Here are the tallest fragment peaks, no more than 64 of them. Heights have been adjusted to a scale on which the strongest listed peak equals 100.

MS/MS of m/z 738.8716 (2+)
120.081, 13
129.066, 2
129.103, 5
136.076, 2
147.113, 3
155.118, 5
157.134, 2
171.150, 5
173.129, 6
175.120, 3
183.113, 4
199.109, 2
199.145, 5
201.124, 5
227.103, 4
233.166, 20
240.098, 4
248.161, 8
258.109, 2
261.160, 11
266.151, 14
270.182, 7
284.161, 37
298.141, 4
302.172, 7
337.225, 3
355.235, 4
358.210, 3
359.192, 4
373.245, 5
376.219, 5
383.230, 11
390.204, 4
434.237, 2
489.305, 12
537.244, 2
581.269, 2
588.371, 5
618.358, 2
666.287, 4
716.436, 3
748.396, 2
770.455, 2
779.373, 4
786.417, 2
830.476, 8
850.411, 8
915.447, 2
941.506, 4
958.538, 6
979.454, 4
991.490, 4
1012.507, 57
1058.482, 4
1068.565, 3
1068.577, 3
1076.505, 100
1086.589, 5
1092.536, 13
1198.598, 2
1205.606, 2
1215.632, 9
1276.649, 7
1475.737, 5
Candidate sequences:
#1 ISTVPEAIEM(+15.99)QSR (confident, 99%)
Mods: oxidation on M10; Elemental formula: C61H105N17O23S; Calculated mass: 1475.7290 Da; Explained intensity: 52%; Bonds covered: 9 of 12; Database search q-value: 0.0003; Protein match: 2-oxoglutarate dehydrogenase E1 component (sucA, A0ABD0BRS9); Protein positions: 563-575; Species: Enterobacter cloacae; Precursor neutral mass: 1475.729 Da
Annotation: [(173.13, "a2"), (175.12, "y1"), (183.11, "b2-18"), (199.11, "int(PE-28)"), (201.12, "b2"), (227.10, "int(PE)"), (284.16, "b3-18"), (298.14, "int(PEA)"), (302.17, "b3"), (383.23, "b4-18"), (537.24, "y4"), (666.29, "y5"), (779.37, "y6"), (786.42, "y7-64"), (850.41, "y7"), (979.45, "y8"), (1012.51, "y9-64"), (1076.51, "y9")]

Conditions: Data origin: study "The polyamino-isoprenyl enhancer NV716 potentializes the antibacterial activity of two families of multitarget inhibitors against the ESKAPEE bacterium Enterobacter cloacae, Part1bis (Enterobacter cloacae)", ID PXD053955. Taxon: Enterobacter cloacae. The sample: strain: ATCC 23355; material: cell lysate; extract: streptavidin enrichment of click-labelled proteins. enzyme=trypsin. Data were collected on Q Exactive Plus. Fragments with a clear isotope pattern were recalculated as singly charged ions.